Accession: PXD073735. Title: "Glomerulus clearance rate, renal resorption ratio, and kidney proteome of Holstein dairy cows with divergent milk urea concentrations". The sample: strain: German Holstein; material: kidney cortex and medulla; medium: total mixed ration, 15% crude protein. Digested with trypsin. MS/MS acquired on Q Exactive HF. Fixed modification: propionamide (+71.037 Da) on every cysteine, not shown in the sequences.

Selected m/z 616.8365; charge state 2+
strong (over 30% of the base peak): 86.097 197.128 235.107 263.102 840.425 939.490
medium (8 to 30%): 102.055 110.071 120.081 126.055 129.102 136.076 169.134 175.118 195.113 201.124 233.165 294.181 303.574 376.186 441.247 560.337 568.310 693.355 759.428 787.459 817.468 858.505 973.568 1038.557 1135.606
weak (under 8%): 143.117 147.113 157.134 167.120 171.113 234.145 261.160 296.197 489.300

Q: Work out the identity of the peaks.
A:
175.118  y1
693.355  y5
840.425  y6
939.490  y7
1038.557  y8
1135.606  y9
568.310  y9^2+
195.113  b2
294.181  b3
167.120  a2
169.134  int(PV-CO)
197.128  int(PV)
233.165  int(FL-CO)
261.160  int(FL)
296.197  int(PVV)
376.186  int(VFE)
86.097  L/I immonium
102.055  E immonium
120.081  F immonium

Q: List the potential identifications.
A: PPVVFEEFLR
Match confidence: confident

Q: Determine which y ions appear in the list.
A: y1, y5, y6, y7, y8 and y9.